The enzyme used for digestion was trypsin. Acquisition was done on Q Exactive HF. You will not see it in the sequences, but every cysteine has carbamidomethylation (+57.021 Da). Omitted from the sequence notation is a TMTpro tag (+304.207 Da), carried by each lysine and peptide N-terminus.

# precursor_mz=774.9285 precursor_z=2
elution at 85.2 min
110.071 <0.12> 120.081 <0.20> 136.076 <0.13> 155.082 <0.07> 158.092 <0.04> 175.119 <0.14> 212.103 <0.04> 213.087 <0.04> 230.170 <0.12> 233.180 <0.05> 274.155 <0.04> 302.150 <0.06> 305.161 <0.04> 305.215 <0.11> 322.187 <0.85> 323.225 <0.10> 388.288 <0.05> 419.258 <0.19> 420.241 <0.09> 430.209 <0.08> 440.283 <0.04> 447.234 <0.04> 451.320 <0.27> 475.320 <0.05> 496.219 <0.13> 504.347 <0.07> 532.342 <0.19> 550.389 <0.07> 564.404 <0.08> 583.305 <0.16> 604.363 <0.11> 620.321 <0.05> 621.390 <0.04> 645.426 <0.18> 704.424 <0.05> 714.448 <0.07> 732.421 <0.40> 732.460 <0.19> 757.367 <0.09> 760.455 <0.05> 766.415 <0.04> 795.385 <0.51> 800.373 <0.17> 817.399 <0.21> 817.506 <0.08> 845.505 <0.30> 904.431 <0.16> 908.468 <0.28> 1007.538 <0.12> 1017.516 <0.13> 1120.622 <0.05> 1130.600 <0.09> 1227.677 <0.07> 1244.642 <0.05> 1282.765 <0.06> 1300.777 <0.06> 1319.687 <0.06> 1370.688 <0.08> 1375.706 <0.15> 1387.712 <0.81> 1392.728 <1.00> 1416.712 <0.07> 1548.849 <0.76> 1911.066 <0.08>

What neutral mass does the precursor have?
Using (m/z − 1.00728) × 2, the mass is 1547.842 Da.

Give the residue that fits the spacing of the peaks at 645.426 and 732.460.
Observed 87.034, residue mass 87.032, matched to serine (S).

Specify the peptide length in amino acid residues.
The peptide has 10 residues.

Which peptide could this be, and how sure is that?
NIISPPWDFR
Posterior probability: 0.99
Other candidates: nothing close

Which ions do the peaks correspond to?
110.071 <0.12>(?) 120.081 <0.20>(F immonium) 136.076 <0.13>(?) 155.082 <0.07>(?) 158.092 <0.04>(y1-NH3) 175.119 <0.14>(y1) 212.103 <0.04>(?) 213.087 <0.04>(?) 230.170 <0.12>(?) 233.180 <0.05>(?) 274.155 <0.04>(?) 302.150 <0.06>(?) 305.161 <0.04>(y2-NH3) 305.215 <0.11>(intact tag) 322.187 <0.85>(y2) 323.225 <0.10>(?) 388.288 <0.05>(?) 419.258 <0.19>(b1) 420.241 <0.09>(?) 430.209 <0.08>(?) 440.283 <0.04>(?) 447.234 <0.04>(?) 451.320 <0.27>(?) 475.320 <0.05>(?) 496.219 <0.13>(int PPWD) 504.347 <0.07>(a2) 532.342 <0.19>(b2) 550.389 <0.07>(?) 564.404 <0.08>(?) 583.305 <0.16>(?) 604.363 <0.11>(?) 620.321 <0.05>(?) 621.390 <0.04>(?) 645.426 <0.18>(b3) 704.424 <0.05>(?) 714.448 <0.07>(b4-H2O) 732.421 <0.40>(?) 732.460 <0.19>(b4) 757.367 <0.09>(?) 760.455 <0.05>(?) 766.415 <0.04>(prec-NH3++) 795.385 <0.51>(?) 800.373 <0.17>(y6-NH3) 817.399 <0.21>(y6) 817.506 <0.08>(?) 845.505 <0.30>(?) 904.431 <0.16>(y7) 908.468 <0.28>(?) 1007.538 <0.12>(?) 1017.516 <0.13>(y8) 1120.622 <0.05>(?) 1130.600 <0.09>(y9) 1227.677 <0.07>(b8) 1244.642 <0.05>(?) 1282.765 <0.06>(?) 1300.777 <0.06>(?) 1319.687 <0.06>(?) 1370.688 <0.08>(?) 1375.706 <0.15>(?) 1387.712 <0.81>(?) 1392.728 <1.00>(?) 1416.712 <0.07>(?) 1548.849 <0.76>(prec) 1911.066 <0.08>(?)

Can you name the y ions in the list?
y1, y2, y6, y7, y8 and y9.